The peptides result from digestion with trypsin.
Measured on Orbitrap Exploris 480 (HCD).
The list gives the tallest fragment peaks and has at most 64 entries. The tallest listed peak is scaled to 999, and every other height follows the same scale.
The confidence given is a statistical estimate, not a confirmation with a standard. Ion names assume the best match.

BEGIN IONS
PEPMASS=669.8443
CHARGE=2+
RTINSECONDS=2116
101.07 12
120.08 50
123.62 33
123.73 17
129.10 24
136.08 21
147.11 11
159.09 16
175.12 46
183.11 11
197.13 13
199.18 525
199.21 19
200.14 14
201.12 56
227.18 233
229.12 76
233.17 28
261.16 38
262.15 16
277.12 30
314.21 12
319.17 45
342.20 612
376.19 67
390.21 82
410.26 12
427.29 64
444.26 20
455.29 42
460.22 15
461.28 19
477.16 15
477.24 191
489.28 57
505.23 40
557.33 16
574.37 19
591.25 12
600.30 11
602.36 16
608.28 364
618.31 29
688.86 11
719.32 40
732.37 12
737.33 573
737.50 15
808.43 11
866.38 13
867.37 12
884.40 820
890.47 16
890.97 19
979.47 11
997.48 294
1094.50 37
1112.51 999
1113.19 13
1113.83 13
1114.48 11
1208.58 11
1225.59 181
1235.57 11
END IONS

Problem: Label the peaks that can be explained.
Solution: 175.12 y1 +R; 262.15 y2 +S; 319.17 y3 +G; 390.21 y4 +A; 477.24 y5 +S; 608.28 y6 +M; 737.33 y7 +E; 884.40 y8 +F; 997.48 y9 +L; 1112.51 y10 +D; 1225.59 y11 +L; 227.18 b2 +IL; 342.20 b3 +D; 455.29 b4 +L; 602.36 b5 +F; 460.22 y5-NH3; 719.32 y7-H2O; 866.38 y8-H2O; 867.37 y8-NH3; 979.47 y9-H2O; 1094.50 y10-H2O; 199.18 a2; 314.21 a3; 427.29 a4; 574.37 a5; 201.12 int. LD-CO; 229.12 int. LD; 233.17 int. LF-CO; 261.16 int. LF; 277.12 int. FE; 376.19 int. DLF; 489.28 int. LDLF; 120.08 imm(F)

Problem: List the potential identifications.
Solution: ILDLFEMSAGSR
Estimated probability: 99%

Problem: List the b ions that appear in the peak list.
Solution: b2, b3, b4 and b5.

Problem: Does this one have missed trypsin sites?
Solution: No missed sites.

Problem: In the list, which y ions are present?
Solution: y1, y2, y3, y4, y5, y6, y7, y8, y9, y10 and y11.